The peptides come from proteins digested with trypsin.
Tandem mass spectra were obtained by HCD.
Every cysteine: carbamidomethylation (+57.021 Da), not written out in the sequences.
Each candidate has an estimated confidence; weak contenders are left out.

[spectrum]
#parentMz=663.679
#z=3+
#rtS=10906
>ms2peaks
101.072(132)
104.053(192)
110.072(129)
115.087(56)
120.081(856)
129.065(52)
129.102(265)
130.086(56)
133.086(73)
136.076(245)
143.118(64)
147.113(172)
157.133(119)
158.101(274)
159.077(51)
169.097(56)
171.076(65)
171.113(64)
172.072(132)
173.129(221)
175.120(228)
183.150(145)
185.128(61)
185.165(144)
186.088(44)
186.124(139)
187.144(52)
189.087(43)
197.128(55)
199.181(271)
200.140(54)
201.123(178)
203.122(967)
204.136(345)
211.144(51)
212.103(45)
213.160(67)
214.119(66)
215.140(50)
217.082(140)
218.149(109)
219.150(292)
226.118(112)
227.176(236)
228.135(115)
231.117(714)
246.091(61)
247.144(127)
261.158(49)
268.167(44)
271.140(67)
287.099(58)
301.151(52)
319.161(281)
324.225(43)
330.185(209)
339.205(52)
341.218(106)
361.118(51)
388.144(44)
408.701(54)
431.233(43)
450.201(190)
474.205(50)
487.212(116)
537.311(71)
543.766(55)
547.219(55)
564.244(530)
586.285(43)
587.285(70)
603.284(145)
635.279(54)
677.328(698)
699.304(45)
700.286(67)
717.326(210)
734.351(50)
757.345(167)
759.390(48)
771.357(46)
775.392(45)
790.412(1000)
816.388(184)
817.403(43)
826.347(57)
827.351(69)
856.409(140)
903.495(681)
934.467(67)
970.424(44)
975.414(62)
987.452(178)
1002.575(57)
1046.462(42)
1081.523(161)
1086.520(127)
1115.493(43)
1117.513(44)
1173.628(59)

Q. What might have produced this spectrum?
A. MVVTGDNVGNVILLNMDGK
Match confidence: very high

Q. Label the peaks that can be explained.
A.
- y7, 790.412
- a2, 203.122
- b2, 231.117
- y6, 677.328
- y8, 903.495
- y5, 564.244
- y2, 204.136
- y3, 319.161
- internal-IL-CO, 199.181
- y1-H2O, 129.102
- internal-IL, 227.176
- internal-VT-CO, 173.129
- b7, 717.326
- b3, 330.185
- imm M, 104.053
- y4, 450.201
- b8, 816.388
- internal-VT, 201.123
- b10, 987.452
- y1, 147.113
- b6, 603.284
- internal-VI-CO, 185.165
- y2-H2O, 186.124
- internal-GN, 172.072
- b11, 1086.520
- internal-LN, 228.135
- internal-LLN, 341.218
- internal-VI, 213.160
- internal-NVG, 271.140
- b7-NH3, 700.286
- internal-NV, 214.119
- internal-NM, 246.091
- y11, 1173.628
- internal-GDN, 287.099
- y9, 1002.575
- y1-NH3, 130.086
- y5-NH3, 547.219
- internal-LN-CO, 200.140
- y3-H2O, 301.151
- internal-NMD, 361.118
- internal-TG, 159.077
- internal-LNMD, 474.205
- b7-H2O, 699.304
- b10-NH3, 970.424
- internal-TGDN, 388.144
- b4, 431.233

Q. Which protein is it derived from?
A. DNA damage-binding protein 2 (DDB2, Q92466), residues 215 to 233.